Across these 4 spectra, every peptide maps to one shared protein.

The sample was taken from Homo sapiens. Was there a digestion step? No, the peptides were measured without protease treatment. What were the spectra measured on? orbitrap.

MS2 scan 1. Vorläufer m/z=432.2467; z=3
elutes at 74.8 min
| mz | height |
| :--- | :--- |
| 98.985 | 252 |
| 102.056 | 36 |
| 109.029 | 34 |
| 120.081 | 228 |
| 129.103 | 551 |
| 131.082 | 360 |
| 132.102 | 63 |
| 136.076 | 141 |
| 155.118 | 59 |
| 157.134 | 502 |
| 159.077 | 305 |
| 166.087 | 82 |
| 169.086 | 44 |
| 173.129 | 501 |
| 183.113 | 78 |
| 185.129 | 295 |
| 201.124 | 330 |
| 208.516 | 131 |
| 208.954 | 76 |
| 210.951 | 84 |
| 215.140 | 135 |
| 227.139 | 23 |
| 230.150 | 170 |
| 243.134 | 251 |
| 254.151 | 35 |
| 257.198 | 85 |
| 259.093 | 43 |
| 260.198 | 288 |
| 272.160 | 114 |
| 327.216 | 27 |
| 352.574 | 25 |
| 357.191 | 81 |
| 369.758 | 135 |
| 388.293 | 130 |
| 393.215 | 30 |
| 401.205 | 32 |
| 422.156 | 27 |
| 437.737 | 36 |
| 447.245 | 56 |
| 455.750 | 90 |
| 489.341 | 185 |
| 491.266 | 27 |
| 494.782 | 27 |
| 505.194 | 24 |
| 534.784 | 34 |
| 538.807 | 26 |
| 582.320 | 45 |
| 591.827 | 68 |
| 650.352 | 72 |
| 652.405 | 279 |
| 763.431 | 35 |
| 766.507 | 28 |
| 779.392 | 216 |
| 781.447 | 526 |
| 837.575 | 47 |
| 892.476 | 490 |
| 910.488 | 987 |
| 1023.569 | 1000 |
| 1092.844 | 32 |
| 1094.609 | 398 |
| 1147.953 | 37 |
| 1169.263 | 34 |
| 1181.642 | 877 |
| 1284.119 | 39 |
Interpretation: LSALEEYTKKL - near certain
Explained peaks: Imm-E (102.056); int(SA-CO) (131.082); y1 (132.102); Imm-Y (136.076); int(AL-CO) (157.134); int(SA) (159.077); a2 (173.129); b2-H2O (183.113); int(AL) (185.129); b2 (201.124); int(LE-CO) (215.140); int(TK) (230.150); int(LE) (243.134); b3-H2O (254.151); int(KK) (257.198); int(EE) (259.093); y2 (260.198); b3 (272.160); y3 (388.293); int(YTK) (393.215); int(SALE) (401.205); int(EEY) (422.156); y7++ (455.750); y4 (489.341); y9-H2O++ (538.807); b10++ (582.320); y5 (652.405); y6-H2O (763.431); y6 (781.447); y7-H2O (892.476); y7 (910.488); y8 (1023.569); y9 (1094.609); y10 (1181.642)

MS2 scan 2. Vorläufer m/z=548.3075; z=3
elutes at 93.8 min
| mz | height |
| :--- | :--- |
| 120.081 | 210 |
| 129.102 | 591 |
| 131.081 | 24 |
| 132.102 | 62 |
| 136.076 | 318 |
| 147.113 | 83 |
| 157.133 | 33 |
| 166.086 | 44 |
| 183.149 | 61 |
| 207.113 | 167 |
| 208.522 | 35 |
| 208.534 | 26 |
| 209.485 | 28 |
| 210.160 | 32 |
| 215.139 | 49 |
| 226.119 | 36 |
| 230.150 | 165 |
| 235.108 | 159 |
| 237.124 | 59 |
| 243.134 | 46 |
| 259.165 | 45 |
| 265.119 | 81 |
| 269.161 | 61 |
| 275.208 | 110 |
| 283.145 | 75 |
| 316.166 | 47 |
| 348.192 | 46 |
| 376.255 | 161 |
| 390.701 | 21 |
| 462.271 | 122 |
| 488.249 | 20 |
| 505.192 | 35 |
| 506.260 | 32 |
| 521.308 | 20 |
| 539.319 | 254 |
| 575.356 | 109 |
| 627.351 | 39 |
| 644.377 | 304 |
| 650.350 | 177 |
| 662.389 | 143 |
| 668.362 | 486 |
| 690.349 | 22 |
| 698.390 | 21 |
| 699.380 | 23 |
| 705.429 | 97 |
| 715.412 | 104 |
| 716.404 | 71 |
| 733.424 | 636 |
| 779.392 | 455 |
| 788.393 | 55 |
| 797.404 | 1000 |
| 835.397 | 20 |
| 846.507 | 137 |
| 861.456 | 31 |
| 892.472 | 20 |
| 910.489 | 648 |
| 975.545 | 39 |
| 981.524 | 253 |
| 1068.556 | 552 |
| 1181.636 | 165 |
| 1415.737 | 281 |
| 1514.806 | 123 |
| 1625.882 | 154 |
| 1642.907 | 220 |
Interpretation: KVSFLSALEEYTKK - near certain
Explained peaks: Imm-F (120.081); y1-H2O (129.102); Imm-Y (136.076); y1 (147.113); int(SF-CO) (207.113); b2-H2O (210.160); int(LE-CO) (215.139); int(TK) (230.150); int(SF) (235.108); int(YT-CO) (237.124); int(LE) (243.134); int(YT) (265.119); y2 (275.208); int(SFL) (348.192); y3 (376.255); b4 (462.271); y4-H2O (521.308); y4 (539.319); b5 (575.356); b6-H2O (644.377); y5-H2O (650.350); b6 (662.389); y5 (668.362); a7 (705.429); b7-H2O (715.412); b7-NH3 (716.404); b7 (733.424); y6-H2O (779.392); y6 (797.404); b8 (846.507); y7-H2O (892.472); y7 (910.489); b9 (975.545); y8 (981.524); y9 (1068.556); y10 (1181.636); y12 (1415.737); y13 (1514.806); precursor (1642.907)

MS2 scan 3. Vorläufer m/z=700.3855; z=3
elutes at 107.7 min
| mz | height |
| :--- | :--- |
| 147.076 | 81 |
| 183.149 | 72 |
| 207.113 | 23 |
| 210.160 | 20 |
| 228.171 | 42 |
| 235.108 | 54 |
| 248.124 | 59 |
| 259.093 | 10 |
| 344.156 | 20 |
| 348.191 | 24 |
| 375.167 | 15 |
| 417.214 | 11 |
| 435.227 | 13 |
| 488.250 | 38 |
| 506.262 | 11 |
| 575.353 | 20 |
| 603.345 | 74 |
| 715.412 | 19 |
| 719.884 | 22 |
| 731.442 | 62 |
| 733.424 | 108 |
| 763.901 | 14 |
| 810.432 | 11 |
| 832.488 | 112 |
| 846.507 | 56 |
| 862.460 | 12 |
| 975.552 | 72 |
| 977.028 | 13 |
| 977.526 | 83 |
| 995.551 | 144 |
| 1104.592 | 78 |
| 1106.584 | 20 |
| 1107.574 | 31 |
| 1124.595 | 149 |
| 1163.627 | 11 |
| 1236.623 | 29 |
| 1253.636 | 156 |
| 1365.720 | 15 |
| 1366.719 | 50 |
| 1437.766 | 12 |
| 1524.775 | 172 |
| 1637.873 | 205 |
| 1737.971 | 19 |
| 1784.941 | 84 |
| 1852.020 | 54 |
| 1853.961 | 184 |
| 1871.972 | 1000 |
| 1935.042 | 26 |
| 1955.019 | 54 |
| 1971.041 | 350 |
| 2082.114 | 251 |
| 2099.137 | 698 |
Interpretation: KVSFLSALEEYTKKLNTQ - near certain
Explained peaks: y1 (147.076); int(SF-CO) (207.113); b2-H2O (210.160); b2 (228.171); int(SF) (235.108); y2 (248.124); int(EE) (259.093); y3-H2O (344.156); int(SFL) (348.191); int(SFLS) (435.227); b5 (575.353); y5 (603.345); b7-H2O (715.412); y6 (731.442); b7 (733.424); y14-H2O++ (810.432); y7 (832.488); b8 (846.507); b9 (975.552); y8 (995.551); b10 (1104.592); y9-H2O (1106.584); y9-NH3 (1107.574); y9 (1124.595); y10 (1253.636); y11 (1366.719); y12 (1437.766); y14 (1637.873); b15 (1737.971); y15 (1784.941); b16 (1852.020); y16-H2O (1853.961); y16 (1871.972); b17-H2O (1935.042); y17 (1971.041); precursor (2099.137)

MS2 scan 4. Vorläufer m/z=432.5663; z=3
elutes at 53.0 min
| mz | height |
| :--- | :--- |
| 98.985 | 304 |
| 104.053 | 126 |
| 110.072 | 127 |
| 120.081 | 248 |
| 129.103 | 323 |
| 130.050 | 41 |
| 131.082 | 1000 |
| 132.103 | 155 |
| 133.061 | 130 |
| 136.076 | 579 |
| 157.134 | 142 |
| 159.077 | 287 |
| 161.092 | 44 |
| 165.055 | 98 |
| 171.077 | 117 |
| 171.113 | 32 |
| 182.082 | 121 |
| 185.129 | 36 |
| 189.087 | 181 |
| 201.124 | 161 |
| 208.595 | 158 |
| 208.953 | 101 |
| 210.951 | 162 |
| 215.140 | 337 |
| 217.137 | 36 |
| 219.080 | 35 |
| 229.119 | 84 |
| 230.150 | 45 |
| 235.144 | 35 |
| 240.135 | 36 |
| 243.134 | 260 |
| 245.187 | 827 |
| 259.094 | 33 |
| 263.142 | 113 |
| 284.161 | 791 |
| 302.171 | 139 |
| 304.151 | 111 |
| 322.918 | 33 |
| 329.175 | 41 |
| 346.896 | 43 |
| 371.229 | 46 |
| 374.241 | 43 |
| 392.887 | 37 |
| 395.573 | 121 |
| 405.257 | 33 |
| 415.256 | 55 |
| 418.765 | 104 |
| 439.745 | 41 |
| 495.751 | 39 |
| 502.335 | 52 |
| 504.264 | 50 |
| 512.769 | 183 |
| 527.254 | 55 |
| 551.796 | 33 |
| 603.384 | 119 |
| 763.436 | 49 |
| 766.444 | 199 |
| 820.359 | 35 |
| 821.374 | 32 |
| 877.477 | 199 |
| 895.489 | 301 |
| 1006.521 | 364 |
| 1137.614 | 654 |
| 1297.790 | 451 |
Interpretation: SALEEYTKKLN - near certain
Explained peaks: a2 (131.082); y1 (133.061); Imm-Y (136.076); b2 (159.077); y2-NH3 (229.119); y3 (374.241); y4 (502.335); y8++ (512.769); y5 (603.384); y6 (766.444); y7-H2O (877.477); y7 (895.489); y8-H2O (1006.521); y9 (1137.614)

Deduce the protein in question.
Apolipoprotein A-I (APOA1, P02647).

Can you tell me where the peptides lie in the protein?
KVSFLSALEEYTKK (250-263), KVSFLSALEEYTKKLNTQ (250-267), LSALEEYTKKL (254-264), SALEEYTKKLN (255-265).

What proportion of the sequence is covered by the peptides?
18 of the 267 residues, or 7%.